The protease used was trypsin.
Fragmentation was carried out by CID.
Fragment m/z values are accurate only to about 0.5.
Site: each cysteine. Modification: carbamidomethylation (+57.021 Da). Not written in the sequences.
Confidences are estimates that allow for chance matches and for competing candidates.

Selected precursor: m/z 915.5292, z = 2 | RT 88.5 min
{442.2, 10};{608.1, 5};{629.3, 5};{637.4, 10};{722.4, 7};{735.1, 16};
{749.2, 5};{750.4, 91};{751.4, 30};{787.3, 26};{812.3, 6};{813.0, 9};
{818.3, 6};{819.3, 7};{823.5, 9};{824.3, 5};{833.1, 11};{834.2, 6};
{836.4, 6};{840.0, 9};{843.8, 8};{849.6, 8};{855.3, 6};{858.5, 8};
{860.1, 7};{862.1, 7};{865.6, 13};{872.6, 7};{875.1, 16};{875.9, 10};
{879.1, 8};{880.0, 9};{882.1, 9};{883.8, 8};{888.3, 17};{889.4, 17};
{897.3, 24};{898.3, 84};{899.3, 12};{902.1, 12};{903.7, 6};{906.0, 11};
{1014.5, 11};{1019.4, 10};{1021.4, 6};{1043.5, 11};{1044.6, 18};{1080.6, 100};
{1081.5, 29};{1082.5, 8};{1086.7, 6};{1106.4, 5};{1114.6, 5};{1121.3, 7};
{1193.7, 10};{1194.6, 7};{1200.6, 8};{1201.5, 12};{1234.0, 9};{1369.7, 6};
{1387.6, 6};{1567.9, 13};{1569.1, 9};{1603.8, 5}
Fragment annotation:
787.3,y8
1080.6,y11
1193.7,y12
637.4,b7
750.4,b8
1043.5,b11
1369.7,b15
1567.9,b17
722.4,a8
751.4,b8 isotope
1081.5,y11 isotope
1194.6,y12 isotope
1569.1,b17 isotope
Proposed peptide: AVPQAAVLPPVPGATVVPF
Estimated confidence: more likely than not, 70%
Neutral mass: 1829.044 Da